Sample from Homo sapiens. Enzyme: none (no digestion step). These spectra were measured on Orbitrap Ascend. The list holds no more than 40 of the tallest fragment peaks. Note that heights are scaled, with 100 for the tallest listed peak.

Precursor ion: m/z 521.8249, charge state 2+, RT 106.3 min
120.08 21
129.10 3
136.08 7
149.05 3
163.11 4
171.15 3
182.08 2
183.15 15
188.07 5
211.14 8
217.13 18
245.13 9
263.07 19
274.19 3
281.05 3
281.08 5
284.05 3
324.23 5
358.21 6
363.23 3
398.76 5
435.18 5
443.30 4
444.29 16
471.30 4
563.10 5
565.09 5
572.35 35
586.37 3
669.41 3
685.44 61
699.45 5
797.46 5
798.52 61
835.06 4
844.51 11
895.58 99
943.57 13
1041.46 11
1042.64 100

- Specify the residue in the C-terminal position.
  V, that is, valine.

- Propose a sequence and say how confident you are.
  FPLLQGIRV
Match probability: 0.99

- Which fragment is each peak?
  y2 (274.19), y4 (444.29), y5 (572.35), y6 (685.44), y7 (798.52), y8 (895.58), b2 (245.13), b3 (358.21), b4 (471.30), a2 (217.13), a4 (443.30), precursor (1042.64), int PL-CO (183.15), int PL (211.14), int PLL (324.23), imm. F (120.08)

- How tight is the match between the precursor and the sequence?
  m/z calculated: 521.8240. Resulting error: +1.7 ppm.

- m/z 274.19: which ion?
  What appears at m/z 274.19 is y2, namely the last 2 residues (RV), charge 1+.

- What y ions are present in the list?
  y2, y4, y5, y6, y7 and y8.

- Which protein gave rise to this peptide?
  Granulocyte colony-stimulating factor receptor (CSF3R, Q99062), residues 819 to 827.